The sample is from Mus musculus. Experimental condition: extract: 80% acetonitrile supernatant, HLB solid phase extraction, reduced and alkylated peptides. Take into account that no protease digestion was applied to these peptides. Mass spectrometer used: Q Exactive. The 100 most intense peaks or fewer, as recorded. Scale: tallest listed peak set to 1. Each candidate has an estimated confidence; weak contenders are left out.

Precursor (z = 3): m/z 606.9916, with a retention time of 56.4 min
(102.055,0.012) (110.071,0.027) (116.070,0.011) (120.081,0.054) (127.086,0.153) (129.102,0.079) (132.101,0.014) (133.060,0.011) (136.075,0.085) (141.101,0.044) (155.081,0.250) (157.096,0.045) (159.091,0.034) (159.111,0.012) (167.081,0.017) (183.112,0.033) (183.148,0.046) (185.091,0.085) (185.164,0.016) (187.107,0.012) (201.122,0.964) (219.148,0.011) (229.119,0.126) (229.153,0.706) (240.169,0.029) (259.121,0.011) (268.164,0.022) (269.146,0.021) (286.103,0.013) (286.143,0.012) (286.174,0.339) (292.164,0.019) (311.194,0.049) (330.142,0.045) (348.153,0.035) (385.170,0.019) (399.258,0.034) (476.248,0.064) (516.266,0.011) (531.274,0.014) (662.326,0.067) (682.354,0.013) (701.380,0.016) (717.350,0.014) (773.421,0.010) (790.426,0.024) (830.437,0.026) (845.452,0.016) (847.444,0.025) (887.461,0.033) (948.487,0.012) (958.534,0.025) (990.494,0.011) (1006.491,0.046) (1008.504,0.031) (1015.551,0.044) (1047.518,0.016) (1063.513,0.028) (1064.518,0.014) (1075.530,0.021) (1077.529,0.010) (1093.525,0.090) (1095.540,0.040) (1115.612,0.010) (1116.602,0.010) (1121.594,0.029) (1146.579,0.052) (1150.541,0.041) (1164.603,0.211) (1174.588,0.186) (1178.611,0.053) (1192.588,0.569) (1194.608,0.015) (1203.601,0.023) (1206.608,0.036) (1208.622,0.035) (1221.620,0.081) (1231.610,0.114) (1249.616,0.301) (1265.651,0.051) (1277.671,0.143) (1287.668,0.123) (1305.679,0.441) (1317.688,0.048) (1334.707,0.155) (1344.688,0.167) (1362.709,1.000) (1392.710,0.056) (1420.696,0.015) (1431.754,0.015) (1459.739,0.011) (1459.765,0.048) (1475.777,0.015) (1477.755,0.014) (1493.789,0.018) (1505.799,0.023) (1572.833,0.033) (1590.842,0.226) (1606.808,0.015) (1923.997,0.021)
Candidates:
1. DIPSYKWKTDSVIGPI (strong)
Molecular formula: C85H131N19O25; Calculated monoisotopic mass: 1817.9564 Da; Protein's organism: Mus musculus; Measured neutral mass: 1817.953 Da
Ion assignments:
y1	132.101
immonium Y	136.075
immonium W	159.091
a2	201.122
b2	229.119
y2	229.153
y3-H2O	268.164
y3	286.174
internal PSY-H2O	330.142
internal PSY	348.153
y4	399.258
internal PSYK	476.248
internal PSYKW	662.326
internal PSYKWK	790.426
y10	1115.612
a12	1392.710
b12	1420.696
y13-H2O	1475.777
y13	1493.789
y14-H2O	1572.833
y14	1590.842